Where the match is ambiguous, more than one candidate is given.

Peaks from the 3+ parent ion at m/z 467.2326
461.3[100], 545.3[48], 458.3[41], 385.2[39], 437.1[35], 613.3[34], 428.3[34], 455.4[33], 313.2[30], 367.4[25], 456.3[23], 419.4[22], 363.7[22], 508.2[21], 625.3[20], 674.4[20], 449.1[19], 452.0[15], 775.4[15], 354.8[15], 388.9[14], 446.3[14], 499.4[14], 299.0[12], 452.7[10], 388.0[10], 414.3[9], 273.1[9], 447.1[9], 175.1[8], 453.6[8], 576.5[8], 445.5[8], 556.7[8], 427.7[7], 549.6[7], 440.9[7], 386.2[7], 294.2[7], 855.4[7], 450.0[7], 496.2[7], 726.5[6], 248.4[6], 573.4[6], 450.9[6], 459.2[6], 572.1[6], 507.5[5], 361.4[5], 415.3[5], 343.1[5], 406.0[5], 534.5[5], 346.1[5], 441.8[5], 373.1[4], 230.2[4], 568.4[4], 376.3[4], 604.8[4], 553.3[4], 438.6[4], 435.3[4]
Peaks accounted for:
y1 175.1
y3 385.2
y4 545.3
y4²⁺ 273.1
y5 674.4
y6 775.4
b2 496.2
b3 625.3
b3²⁺ 313.2
b4 726.5
b4²⁺ 363.7
b5 855.4
b5²⁺ 428.3
b8²⁺ 613.3
b4-H2O²⁺ 354.8
b5-H2O²⁺ 419.4
b6-H2O²⁺ 499.4
b1 or y3-H2O 367.4
b6²⁺ or y8-H2O²⁺ 508.2
precursor-H2O³⁺ 461.3
y3 13C 386.2
Peptide: (tmt)-HEETEC(cam)PLR
Posterior probability: 0.99
Close rivals: -
Molecular formula: C55[13C]4H95N16[15N]O20S; Calculated monoisotopic mass: 1398.6765 Da; Precursor mass error: -0.3 ppm; Share of listed intensity explained: 55%; Backbone bonds with an ion: 6 of 8; Protein: TRAF-type zinc finger domain-containing protein 1 (TRAFD1, O14545); Neutral mass: 1398.676 Da; Order taken from the database: H1-E2, P7-L8

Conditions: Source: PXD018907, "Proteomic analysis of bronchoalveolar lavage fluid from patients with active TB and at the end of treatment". Source organism: Homo sapiens. Recorded for this sample: material: bronchoalveolar lavage fluid supernatant; mixed groups: active TB pretreatment and end of treatment in one TMT set; extract: albumin and IgG depleted, C18 StageTip fractionated peptides; fraction: fraction 1. The digestion used trypsin. Instrument: Orbitrap Fusion Lumos (fragmentation by CID). The fragment scans are low resolution (about ±0.5 m/z).